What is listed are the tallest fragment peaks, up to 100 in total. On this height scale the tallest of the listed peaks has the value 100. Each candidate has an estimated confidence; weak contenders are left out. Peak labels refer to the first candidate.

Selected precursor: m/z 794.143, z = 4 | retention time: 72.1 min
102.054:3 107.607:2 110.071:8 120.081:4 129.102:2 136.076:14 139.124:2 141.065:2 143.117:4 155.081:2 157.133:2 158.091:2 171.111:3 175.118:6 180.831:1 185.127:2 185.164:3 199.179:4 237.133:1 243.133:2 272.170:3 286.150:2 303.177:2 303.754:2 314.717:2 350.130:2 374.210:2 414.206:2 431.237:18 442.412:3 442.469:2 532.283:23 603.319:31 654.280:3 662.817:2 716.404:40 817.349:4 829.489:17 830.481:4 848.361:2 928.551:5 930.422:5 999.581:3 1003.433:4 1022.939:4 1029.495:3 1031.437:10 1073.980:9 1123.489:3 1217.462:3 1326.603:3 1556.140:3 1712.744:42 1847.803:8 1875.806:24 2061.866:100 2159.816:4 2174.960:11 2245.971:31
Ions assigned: 175.118: y1 +R | 303.177: y3 +GA | 374.210: y4 +A | 431.237: y5 +G | 532.283: y6 +T | 603.319: y7 +A | 716.404: y8 +I | 829.489: y9 +L | 928.551: y10 +V | 999.581: y11 +A | 654.280: b6 | 817.349: b7 +Y | 930.422: b8 +I | 1029.495: b9 +V | 662.817: b12 2+ +HGT | 1712.744: b16 | 1875.806: b17 +Y | 2061.866: b19 +EG | 1031.437: b19 2+ | 2174.960: b20 +L | 2245.971: b21 +A | 1123.489: b21 2+ | 158.091: y1-NH3 | 286.150: y3-NH3 | 414.206: y5-NH3 | 848.361: b16-NH3 2+ | 1022.939: b19-NH3 2+ | 1847.803: a17 | 143.117: int(GL-CO) | 157.133: int(LA-CO) | 171.111: int(GL) | 185.127: int(LA) | 237.133: int(VH) | 102.054: immonium E | 110.071: immonium H | 136.076: immonium Y
Top candidate: SNDSLHYIVHGTN[Deamidated]GTDYEGLAVLIATGAGAR - 90%
Mods: deamidation on N13 | Formula: C137H213N39O48 | Bond coverage: 18 of 30 | Protein: Thioredoxin reductase (HMPREF9195_02121, A0AA87TE86) | Position in protein: 89-119

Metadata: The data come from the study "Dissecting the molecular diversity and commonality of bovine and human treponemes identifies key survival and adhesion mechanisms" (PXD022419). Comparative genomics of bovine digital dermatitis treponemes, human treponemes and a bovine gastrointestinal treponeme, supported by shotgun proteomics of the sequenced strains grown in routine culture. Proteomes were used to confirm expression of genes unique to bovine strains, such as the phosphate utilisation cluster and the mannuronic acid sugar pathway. The sample: material: cell pellet. The proteins had been digested by trypsin. Spectra from Q Exactive.